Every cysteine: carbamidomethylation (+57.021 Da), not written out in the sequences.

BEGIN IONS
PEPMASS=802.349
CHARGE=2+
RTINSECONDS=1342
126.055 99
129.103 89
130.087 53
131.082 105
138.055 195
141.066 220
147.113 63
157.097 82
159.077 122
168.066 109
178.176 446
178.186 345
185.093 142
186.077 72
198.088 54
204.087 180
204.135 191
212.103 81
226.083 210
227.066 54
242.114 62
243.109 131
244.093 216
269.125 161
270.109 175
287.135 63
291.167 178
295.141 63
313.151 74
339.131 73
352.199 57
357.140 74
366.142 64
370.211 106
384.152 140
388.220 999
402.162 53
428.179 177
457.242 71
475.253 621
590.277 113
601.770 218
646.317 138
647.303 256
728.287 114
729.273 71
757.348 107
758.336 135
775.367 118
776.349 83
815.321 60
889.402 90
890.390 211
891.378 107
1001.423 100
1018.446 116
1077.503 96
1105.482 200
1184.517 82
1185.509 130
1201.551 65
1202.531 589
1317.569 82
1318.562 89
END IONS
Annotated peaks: 147.113 (y1) | 204.135 (y2) | 291.167 (y3) | 388.220 (y4) | 475.253 (y5) | 590.277 (y6) | 647.303 (y7) | 775.367 (y8) | 890.390 (y9) | 1018.446 (y10) | 1105.482 (y11) | 1202.531 (y12) | 601.770 (y12^2) | 1317.569 (y13) | 159.077 (b2) | 287.135 (b3) | 402.162 (b4) | 129.103 (y1-H2O) | 130.087 (y1-NH3) | 370.211 (y4-H2O) | 457.242 (y5-H2O) | 757.348 (y8-H2O) | 758.336 (y8-NH3) | 1001.423 (y10-NH3) | 1184.517 (y12-H2O) | 1185.509 (y12-NH3) | 141.066 (b2-H2O) | 269.125 (b3-H2O) | 270.109 (b3-NH3) | 384.152 (b4-H2O) | 131.082 (a2) | 157.097 (int PS-CO) | 185.093 (int PS) | 242.114 (int PSG) | 244.093 (int QN(+0.98)) | 295.141 (int PSQ-H2O) | 313.151 (int PSQ) | 357.140 (int GN(+0.98)SP) | 428.179 (int QN(+0.98)PS) | 1318.562 (y13 M+1)
Peptide: GTQN(+0.98)PSQDQGN(+0.98)SPSGK [near certain, 98%]
Calculated monoisotopic mass: 1602.6758 Da
Intensity explained: 70%
Backbone bonds with an ion: 14 of 15
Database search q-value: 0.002
Observed mass: 1602.683 Da
Order not shown by the fragments: G1-T2

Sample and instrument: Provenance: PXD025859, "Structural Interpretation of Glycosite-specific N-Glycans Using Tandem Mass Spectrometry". The sample: organism: Mus musculus; material: brain; treatment: fucosidase. The proteins were cleaved with trypsin. Instrument: Orbitrap Fusion Lumos, HCD.